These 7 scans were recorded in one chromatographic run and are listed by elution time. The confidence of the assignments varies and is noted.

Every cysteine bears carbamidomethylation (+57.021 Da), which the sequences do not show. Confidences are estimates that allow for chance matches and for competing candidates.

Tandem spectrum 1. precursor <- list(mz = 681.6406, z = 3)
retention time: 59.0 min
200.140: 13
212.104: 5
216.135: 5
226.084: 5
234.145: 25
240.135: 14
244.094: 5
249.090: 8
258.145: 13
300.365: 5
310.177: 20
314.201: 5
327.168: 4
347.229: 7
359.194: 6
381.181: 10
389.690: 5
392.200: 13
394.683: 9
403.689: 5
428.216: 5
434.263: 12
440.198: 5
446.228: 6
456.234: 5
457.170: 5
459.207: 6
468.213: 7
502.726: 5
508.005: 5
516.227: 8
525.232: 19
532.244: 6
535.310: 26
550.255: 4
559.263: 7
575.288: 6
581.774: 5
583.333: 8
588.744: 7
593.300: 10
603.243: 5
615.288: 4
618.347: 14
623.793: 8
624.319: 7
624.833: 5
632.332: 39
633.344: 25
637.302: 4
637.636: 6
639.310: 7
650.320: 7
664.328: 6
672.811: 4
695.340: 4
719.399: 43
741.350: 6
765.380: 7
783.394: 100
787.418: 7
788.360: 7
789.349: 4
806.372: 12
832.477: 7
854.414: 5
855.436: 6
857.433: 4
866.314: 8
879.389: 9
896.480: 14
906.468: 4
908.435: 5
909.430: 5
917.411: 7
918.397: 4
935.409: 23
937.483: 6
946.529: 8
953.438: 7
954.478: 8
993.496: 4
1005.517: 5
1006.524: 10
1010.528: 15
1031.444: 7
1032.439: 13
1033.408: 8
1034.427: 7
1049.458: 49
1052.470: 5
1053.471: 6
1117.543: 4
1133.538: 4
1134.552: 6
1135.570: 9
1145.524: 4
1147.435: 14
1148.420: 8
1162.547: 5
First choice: KETSFGS[+79.9663]SENITM[+15.9949]TSLSK
Probability correct: 0.80
Other possibilities: KETSFGSS[+79.9663]ENITM[+15.9949]TSLSK (prob. 0.20)
Peak assignments, assuming the first:
ion	m/z
y7	783.394
b10-H3PO4	1049.458
y7-CH4SO	719.399
y5	535.310
y2	234.145
b9-H3PO4	935.409
b10-H3PO4 2+	525.232
y9	1010.528
b10	1147.435
y8	896.480
b2-H2O	240.135
y6-CH4SO	618.347
b2	258.145
y7 2+	392.200
b8-H3PO4	806.372
y4	434.263
b5	593.300
y9-CH4SO	946.529
internal TM[+15.9949]	249.090
y8-CH4SO	832.477
y3	347.229
b9-H3PO4 2+	468.213
y7-H2O	765.380
b6	650.320
b5-H2O	575.288
y6-H2O	664.328
b3	359.194
b4	446.228
b11-H3PO4	1162.547
internal EN-H2O	226.084
b11-H3PO4 2+	581.774
internal EN	244.094
b4-H2O	428.216
b8-H3PO4 2+	403.689
y2-H2O	216.135
y9-NH3	993.496

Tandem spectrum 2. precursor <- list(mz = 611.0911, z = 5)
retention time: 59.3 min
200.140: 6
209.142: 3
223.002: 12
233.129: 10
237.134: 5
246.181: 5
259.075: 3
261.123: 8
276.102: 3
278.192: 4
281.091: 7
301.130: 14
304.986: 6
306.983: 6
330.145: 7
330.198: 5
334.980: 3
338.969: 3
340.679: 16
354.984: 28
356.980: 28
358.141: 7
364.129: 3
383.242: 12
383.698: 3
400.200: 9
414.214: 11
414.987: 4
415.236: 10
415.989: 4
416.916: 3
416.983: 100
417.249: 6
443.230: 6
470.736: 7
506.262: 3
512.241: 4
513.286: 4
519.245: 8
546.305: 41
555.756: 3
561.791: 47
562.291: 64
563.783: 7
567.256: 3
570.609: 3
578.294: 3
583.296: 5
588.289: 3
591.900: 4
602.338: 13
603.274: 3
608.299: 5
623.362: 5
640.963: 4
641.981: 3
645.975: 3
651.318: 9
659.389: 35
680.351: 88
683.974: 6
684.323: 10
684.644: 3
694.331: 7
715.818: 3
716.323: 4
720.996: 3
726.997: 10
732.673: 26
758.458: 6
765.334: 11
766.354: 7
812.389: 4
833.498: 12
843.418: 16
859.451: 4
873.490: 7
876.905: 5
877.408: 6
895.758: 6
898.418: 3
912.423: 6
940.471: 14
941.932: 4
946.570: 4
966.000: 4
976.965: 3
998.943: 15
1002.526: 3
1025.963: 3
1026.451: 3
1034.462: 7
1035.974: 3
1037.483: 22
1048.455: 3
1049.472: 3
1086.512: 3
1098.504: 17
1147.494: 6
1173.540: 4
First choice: KAPS[+79.9663]RDEPCSSTSRPALEEDVIYHVK
Probability correct: 0.98
Other possibilities: nothing close
Residues the ladder does not order: K1-A2, P3-C9, S10-L17, V25-K26
Peak assignments:
ion	m/z
y4	546.305
y5	659.389
b20-H3PO4 2+	1098.504
y3	383.242
b20 3+	765.334
internal IYH	414.214
b19 3+	726.997
internal YHV	400.200
y7	873.490
b2	200.140
y6	758.458
b18 3+	683.974
b20 2+	1147.494
y2	246.181
y5 2+	330.198
y17 2+	966.000
internal VIYH	513.286
b9-H3PO4 2+	512.241
b17 3+	640.963
b7-H3PO4 2+	383.698
b10-H3PO4 2+	555.756
y8	1002.526

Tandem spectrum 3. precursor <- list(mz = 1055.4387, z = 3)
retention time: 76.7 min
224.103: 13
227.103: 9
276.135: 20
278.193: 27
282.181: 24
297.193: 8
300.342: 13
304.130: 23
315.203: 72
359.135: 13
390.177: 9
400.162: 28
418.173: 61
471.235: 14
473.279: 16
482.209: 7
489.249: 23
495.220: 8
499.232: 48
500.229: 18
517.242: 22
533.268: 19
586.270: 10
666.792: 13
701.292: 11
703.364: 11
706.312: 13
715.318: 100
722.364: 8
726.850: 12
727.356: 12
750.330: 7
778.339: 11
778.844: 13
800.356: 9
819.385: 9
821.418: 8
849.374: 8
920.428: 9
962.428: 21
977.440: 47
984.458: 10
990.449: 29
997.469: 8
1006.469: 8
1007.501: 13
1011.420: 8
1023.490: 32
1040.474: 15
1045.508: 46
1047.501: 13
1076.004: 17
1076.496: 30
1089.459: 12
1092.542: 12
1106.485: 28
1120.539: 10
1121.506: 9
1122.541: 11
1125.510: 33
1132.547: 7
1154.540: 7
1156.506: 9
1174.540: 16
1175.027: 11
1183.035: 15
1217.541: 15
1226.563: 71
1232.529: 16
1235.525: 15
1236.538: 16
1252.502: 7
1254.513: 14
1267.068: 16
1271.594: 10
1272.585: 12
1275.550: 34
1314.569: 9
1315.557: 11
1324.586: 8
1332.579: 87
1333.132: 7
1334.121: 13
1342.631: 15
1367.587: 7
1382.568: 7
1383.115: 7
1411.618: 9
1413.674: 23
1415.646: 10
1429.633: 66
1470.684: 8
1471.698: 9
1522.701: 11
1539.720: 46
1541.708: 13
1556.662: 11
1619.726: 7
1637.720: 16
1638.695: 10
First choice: S[+79.9663]SFNVSDVARPEAAGS[+79.9663]PPEEGGCTEGTPAK
Probability correct: 0.65
Other possibilities: SS[+79.9663]FNVSDVARPEAAGS[+79.9663]PPEEGGCTEGTPAK (prob. 0.30)
Peak assignments, assuming the first:
ion	m/z
y14 2+	715.318
y13	1332.579
y3	315.203
y25-H3PO4 2+	1226.563
y14	1429.633
b4-H3PO4	418.173
y10	977.440
b10-H3PO4	1045.508
y25 2+	1275.550
y22-H3PO4 2+ isotope	1076.496
y11	1106.485
b3-H3PO4	304.130
b14-H3PO4	1413.674
b5-H3PO4	517.242
y20-H3PO4 2+	962.428
y22-H3PO4 2+	1076.004
y5	473.279
y12 isotope	1236.538
b16-H3PO4	1637.720
y24-H3PO4 2+	1183.035
y21-H3PO4 2+	1040.474
b13-H3PO4	1342.631
y12	1235.525
y13 2+	666.792
y16-H3PO4 2+ isotope	778.844
y14-H2O 2+	706.312
y21 2+	1089.459
y16-H3PO4 2+	778.339
y7	703.364
y13-NH3	1315.557
b12-H3PO4	1271.594
y13-H2O	1314.569
y14-H2O	1411.618
y9	920.428
internal PE	227.103
y18-H3PO4 2+	849.374
y3-H2O	297.193
y20 2+	1011.420
y27-H3PO4 2+	1333.132

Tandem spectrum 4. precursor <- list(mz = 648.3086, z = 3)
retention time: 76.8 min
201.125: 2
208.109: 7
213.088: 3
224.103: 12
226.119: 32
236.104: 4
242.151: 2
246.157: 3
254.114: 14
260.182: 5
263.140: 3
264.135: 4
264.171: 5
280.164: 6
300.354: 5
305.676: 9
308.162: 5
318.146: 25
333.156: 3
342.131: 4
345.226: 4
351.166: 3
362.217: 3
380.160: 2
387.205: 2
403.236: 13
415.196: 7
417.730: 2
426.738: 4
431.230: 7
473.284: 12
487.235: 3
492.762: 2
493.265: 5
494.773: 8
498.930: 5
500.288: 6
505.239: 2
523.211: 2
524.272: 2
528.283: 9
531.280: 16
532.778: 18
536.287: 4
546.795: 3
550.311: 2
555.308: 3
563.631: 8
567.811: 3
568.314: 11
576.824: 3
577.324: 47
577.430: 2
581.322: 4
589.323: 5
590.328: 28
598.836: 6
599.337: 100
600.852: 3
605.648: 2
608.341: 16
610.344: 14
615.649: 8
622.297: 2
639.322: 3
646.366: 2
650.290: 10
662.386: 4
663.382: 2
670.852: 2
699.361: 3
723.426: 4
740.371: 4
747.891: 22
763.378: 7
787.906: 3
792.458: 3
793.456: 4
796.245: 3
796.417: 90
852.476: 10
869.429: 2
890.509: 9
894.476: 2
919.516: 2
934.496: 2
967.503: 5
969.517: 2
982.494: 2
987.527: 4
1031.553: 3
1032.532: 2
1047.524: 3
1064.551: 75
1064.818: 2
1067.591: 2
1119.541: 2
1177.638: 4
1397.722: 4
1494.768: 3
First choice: SS[+79.9663]PPPGYIPDELHQVAR
Probability correct: 0.75
Other possibilities: S[+79.9663]SPPPGYIPDELHQVAR (prob. 0.25)
Peak assignments, assuming the first:
ion	m/z
y14 2+	796.417
y9	1064.551
internal PGY	318.146
y13 2+	747.891
y9 2+	532.778
y14 3+	531.280
b3-H3PO4	254.114
y5	610.344
y4	473.284
y7	852.476
internal PPGYI	528.283
y5 2+	305.676
prec-H3PO4 3+	615.649
y15 3+	563.631
internal PPGY	415.196
internal PGYI	431.230
y8	967.503
y10 2+	589.323
internal PDE	342.131
y10	1177.638
y3	345.226
y6	723.426
y7 2+	426.738
y12	1397.722
y13	1494.768
y9-NH3	1047.524
y14-NH3 2+	787.906
y12 2+	699.361
y6 2+	362.217
y2	246.157
b4-H3PO4	351.166
y7-H2O 2+	417.730
y11 2+	670.852
b6-H3PO4	505.239
y9-NH3 2+	524.272

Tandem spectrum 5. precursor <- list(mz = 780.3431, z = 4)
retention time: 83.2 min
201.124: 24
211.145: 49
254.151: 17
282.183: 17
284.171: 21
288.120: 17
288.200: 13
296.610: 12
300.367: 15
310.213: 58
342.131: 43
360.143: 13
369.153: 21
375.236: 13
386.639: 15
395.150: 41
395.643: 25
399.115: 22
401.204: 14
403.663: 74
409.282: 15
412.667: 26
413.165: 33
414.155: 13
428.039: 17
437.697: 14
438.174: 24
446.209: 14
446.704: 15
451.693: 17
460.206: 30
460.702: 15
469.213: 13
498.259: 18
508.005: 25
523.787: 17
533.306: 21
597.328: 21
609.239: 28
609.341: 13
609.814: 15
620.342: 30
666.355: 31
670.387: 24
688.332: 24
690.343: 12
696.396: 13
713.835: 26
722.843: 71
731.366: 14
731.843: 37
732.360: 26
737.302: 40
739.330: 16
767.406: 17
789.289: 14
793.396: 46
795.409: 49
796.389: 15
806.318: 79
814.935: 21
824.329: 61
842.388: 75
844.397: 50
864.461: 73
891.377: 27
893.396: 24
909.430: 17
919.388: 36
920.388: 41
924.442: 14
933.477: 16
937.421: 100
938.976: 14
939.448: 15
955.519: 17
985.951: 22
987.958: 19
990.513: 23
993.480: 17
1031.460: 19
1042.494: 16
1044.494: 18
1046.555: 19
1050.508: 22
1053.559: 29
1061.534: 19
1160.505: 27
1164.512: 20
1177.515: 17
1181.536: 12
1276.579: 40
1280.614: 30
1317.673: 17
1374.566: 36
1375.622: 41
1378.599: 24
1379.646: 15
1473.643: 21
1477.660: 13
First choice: GHNEGNQSLISAEPIVVS[+79.9663]S[+79.9663]DEEGPVEHK
Probability correct: 0.99
Other possibilities: nothing close
Residues the ladder does not order: G1-E4, G5-N6, S11-E13, P14-D20, P24-E26, H27-K28
Peak assignments:
ion	m/z
b9	937.421
b8-H2O	806.318
y15-H3PO4 2+	842.388
b8-H2O 2+	403.663
b8	824.329
internal PIV	310.213
y7	795.409
b9-NH3	920.388
b7	737.302
b9-H2O	919.388
y12-H3PO4	1374.566
internal EEGP	413.165
y6	666.355
b9-H2O 2+	460.206
b6	609.239
y15 2+	891.377
b8 2+	412.667
b4	438.174
b10	1050.508
y18-H3PO4 2+	985.951
y13-H3PO4	1473.643
b7 2+	369.153
y2	284.171
internal GPV	254.151
internal SAE	288.120
y19-H3PO4 2+	1042.494
internal PIVV	409.282
b9-NH3 2+	460.702
internal ISAE	401.204
y8	924.442
b7-H2O 2+	360.143
b9 2+	469.213
y5	609.341
b6-NH3 2+	296.610

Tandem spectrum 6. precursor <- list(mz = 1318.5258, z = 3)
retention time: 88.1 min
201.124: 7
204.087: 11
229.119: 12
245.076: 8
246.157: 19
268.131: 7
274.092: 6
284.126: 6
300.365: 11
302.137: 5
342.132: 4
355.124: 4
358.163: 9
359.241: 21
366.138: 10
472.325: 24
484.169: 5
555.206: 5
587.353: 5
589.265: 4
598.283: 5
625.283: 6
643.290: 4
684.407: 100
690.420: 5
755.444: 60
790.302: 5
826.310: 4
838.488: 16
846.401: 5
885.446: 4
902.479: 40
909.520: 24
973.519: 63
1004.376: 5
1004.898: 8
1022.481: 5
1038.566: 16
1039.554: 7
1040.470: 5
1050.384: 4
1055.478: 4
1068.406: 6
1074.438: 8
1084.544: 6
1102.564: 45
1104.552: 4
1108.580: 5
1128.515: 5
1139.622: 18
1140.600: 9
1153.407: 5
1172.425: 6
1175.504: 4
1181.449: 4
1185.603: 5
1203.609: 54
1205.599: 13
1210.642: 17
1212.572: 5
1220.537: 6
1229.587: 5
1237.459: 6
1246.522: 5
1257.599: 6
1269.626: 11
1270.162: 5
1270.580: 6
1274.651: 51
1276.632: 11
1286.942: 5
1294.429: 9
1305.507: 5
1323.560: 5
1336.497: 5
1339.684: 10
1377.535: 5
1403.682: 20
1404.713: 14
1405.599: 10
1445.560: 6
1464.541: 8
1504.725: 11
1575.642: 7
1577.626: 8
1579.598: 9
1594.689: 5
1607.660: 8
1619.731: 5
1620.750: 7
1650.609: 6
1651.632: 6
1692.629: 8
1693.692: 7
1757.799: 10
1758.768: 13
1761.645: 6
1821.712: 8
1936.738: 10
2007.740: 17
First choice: IDEPSTPYHSM[+15.9949]MGDDEDACS[+79.9663]DTEATEAM[+15.9949]APDILAR
Probability correct: 0.50
Other possibilities: IDEPSTPYHSMM[+15.9949]GDDEDACS[+79.9663]DTEATEAM[+15.9949]APDILAR (prob. 0.45)
Peak assignments, assuming the first:
ion	m/z
y6	684.407
y9	973.519
y7	755.444
y11	1203.609
y12	1274.651
y10	1102.564
y8	902.479
y4	472.325
y9-CH4SO	909.520
y3	359.241
y13	1403.682
y2	246.157
y12-CH4SO	1210.642
b18	2007.740
y10-CH4SO	1038.566
b2	229.119
y14	1504.725
b17	1936.738
y13-CH4SO	1339.684
b12	1405.599
b3	358.163
b14	1577.626
b16	1821.712
internal DE	245.076
b15	1692.629
a2	201.124
y12-NH3	1257.599
b6-H2O	625.283
internal APD	284.126
y10-H2O	1084.544
y22-H2O 2+	1237.459
b25-H3PO4 2+	1377.535
y11-H2O	1185.603
b9	1040.470
b18 2+	1004.376
y5	587.353
internal TEA	302.137
y8-NH3	885.446
b6	643.290
internal DEP	342.132

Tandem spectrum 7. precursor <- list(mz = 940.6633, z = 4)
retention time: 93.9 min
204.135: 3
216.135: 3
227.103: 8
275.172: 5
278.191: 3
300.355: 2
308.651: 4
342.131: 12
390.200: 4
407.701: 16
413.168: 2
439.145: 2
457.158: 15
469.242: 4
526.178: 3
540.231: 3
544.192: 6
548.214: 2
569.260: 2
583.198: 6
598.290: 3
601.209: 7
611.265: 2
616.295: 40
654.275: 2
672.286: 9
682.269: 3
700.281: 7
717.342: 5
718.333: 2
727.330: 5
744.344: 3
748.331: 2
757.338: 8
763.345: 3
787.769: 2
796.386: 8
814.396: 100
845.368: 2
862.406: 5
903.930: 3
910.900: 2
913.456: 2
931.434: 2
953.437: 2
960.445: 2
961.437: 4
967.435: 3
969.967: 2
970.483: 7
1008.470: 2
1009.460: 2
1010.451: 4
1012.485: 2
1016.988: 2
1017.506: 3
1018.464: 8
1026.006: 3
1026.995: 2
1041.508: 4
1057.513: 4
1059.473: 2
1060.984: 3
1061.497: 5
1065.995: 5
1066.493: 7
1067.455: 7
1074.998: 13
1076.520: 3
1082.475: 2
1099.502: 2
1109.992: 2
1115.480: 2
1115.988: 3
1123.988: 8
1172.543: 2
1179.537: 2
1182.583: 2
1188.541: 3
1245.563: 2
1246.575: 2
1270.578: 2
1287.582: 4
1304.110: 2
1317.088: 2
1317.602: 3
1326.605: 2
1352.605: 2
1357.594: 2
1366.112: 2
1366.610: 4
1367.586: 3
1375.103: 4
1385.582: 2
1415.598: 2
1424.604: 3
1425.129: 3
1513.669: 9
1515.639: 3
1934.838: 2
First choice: SKPSS[+79.9663]PVVS[+79.9663]EKEFNLDDNIPEDDSGVPTPEDAGK
Probability correct: 0.70
Other possibilities: SKPS[+79.9663]SPVVS[+79.9663]EKEFNLDDNIPEDDSGVPTPEDAGK (prob. 0.25)
Peak assignments, assuming the first:
ion	m/z
y8	814.396
y6	616.295
y8 2+	407.701
internal PEDD	457.158
b19-H3PO4 2+	1074.998
internal PED	342.131
y15	1513.669
y15 2+	757.338
y8-H2O	796.386
internal PE	227.103
b18-H3PO4 2+	1018.464
b19 2+	1123.988
internal PEDDSG	601.209
b18 2+	1067.455
y10	970.483
internal PEDDS	544.192
y3	275.172
b8	862.406
y7	717.342
y13	1287.582
b25-H3PO4 2+	1375.103
y11	1057.513
y25 2+ isotope	1366.610
y6 2+	308.651
y4	390.200
b5-H3PO4	469.242
b17-H3PO4 2+	961.437
b2	216.135
b12-H3PO4	1317.602
internal PTPED	540.231
b19-NH3 2+ isotope	1115.988
y6-H2O	598.290
b16-H3PO4 2+	903.930
b7	763.345
y2	204.135
y9	913.456
internal PEDA	413.168
b12	1415.598
b9-H3PO4	931.434
y21 2+	1099.502
internal PTPEDA	611.265
y25-NH3 2+	1357.594
y25 2+	1366.112
b19-NH3 2+	1115.480
internal PSS[+79.9663]PV	548.214
b22-H3PO4 2+	1245.563
y15-H2O 2+	748.331
y12	1172.543

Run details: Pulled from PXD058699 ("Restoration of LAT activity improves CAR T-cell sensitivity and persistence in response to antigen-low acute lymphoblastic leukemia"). The sample originates from Homo sapiens. The sample: strain: Jurkat (CD22BBz CAR clone) co-incubated with NALM6; material: cells; time: 15 min co-incubation; extract: phosphopeptides (TiO2 and Fe-NTA enrichment); fraction: high pH fraction 11. Digestion protease: trypsin. For these measurements the instrument was Q Exactive HF-X and fragmentation was done by HCD.